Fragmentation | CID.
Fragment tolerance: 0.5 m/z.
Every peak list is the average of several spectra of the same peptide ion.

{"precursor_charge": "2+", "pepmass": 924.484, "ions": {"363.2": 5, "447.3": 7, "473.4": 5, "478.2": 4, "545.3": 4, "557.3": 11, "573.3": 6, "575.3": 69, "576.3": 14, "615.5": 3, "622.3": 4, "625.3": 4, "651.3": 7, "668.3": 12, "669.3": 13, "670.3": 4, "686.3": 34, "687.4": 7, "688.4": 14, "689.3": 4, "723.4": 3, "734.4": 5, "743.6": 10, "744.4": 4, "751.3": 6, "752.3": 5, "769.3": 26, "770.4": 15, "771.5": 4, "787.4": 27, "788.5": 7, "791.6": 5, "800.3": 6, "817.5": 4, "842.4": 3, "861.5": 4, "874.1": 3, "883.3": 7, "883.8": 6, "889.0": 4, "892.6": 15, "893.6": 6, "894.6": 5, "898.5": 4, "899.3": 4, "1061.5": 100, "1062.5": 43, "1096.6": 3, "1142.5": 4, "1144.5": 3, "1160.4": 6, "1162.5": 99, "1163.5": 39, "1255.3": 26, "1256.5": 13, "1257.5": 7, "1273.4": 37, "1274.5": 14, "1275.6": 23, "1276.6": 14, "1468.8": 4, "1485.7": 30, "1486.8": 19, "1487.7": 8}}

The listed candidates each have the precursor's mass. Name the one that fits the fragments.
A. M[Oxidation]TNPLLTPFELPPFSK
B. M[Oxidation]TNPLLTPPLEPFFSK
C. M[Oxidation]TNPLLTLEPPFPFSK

It is A, M[Oxidation]TNPLLTPFELPPFSK. A count of matched b and y ions gives 16 for A, 11 for B and 12 for C.

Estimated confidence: 0.99
Ion assignments: y4 478.2, y5 575.3, y6 688.4, y7 817.5, y9 1061.5, y10 1162.5, y11 1275.6, y13 1485.7, y13(2+) 743.6, b5 573.3, b6 686.3, b7 787.4, b10 1160.4, b11 1273.4, y5-H2O 557.3, y10-H2O 1144.5, y13-NH3 1468.8, b6-H2O 668.3, b6-NH3 669.3, b7-H2O 769.3, b10-H2O 1142.5, a5 545.3, y5 isotope 576.3, b6 isotope 687.4, y6 isotope 689.3, b7 isotope 788.5, y9 isotope 1062.5, y10 isotope 1163.5, b11 isotope 1274.5, y11 isotope 1276.6, y13 isotope 1486.8